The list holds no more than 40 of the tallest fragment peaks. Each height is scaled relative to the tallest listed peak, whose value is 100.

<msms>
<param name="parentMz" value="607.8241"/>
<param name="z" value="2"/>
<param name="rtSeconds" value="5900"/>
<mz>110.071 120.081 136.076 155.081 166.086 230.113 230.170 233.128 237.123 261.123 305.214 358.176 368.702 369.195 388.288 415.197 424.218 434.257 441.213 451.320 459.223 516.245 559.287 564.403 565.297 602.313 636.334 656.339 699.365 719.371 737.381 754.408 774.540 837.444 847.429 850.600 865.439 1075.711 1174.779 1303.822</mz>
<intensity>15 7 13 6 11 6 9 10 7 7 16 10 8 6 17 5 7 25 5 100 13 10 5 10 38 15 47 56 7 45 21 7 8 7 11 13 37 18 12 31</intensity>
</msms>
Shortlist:
1. [TMTpro]-EMATQLAF, probability 99%
Share of listed intensity explained: 39%
Backbone bonds with an ion: 7 of 7
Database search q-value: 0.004
Protein match: Collagen alpha-2(I) chain (Col1a2, Q01149)
Position in protein: 1255-1262
Protein's organism: Mus musculus
Neutral mass: 1213.634 Da
Specificity: one end was not made by the enzyme
Residues whose order the peaks leave open: none
What each peak is: b3 at 636.334; b4-H2O at 719.371; b2 at 565.297; b5 at 865.439; b1 at 434.257; b4 at 737.381; cleaved tag at 305.214; b5-H2O at 847.429; y1 at 166.086; y2 at 237.123; a5 at 837.444; immonium F at 120.081

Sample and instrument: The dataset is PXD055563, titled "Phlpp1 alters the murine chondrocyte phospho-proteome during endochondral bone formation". The sample material stems from Mus musculus. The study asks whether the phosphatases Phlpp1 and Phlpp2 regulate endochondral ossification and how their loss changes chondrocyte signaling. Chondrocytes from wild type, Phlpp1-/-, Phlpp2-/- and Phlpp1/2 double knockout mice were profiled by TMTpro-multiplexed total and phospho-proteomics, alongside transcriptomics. Experimental condition: material: chondrocytes; extract: total protein (unenriched); fraction: 01. Proteolytic enzyme: trypsin. What were the spectra measured on? Orbitrap Fusion Lumos.